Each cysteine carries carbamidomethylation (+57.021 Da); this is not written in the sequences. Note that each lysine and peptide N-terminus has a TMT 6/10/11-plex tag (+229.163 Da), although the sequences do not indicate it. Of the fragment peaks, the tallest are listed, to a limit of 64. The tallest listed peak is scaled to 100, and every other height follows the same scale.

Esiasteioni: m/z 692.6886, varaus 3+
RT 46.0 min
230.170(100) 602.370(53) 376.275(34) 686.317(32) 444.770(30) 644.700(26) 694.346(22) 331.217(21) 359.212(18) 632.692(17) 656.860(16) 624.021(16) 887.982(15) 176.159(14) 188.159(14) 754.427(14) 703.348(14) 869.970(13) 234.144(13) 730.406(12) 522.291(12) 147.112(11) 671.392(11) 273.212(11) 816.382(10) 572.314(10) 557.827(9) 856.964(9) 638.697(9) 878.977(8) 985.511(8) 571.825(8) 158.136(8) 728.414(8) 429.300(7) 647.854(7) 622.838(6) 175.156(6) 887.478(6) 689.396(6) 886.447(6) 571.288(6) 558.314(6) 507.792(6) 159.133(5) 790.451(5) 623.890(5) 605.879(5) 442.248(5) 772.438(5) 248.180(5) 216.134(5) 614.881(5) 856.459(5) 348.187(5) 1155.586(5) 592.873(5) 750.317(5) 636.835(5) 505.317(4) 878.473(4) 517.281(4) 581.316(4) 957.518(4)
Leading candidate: EM[+15.9949]EDKVTS[+79.9663]PEK (prob. 75%) or EM[+15.9949]EDKVT[+79.9663]SPEK (prob. 25%)
Annotation, assuming the first: y1 +K = 376.275; y2 +E = 505.317; y3 +P = 602.370; b1 +E = 359.212; b4 +M[+15.9949]ED = 750.317; y4-H3PO4 = 671.392; y5-H3PO4 = 772.438; y7-H3PO4(2+) = 614.881; b2-CH4SO = 442.248; b3-CH4SO = 571.288; b4-CH4SO = 686.317; a1 = 331.217; cleaved tag = 230.170

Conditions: The sample was taken from Homo sapiens. Recorded for this sample: strain: KKU-100; material: biliary tract cancer cells; extract: IMAC phosphopeptide enrichment. The proteins underwent trypsin digestion. Which instrument? Q Exactive.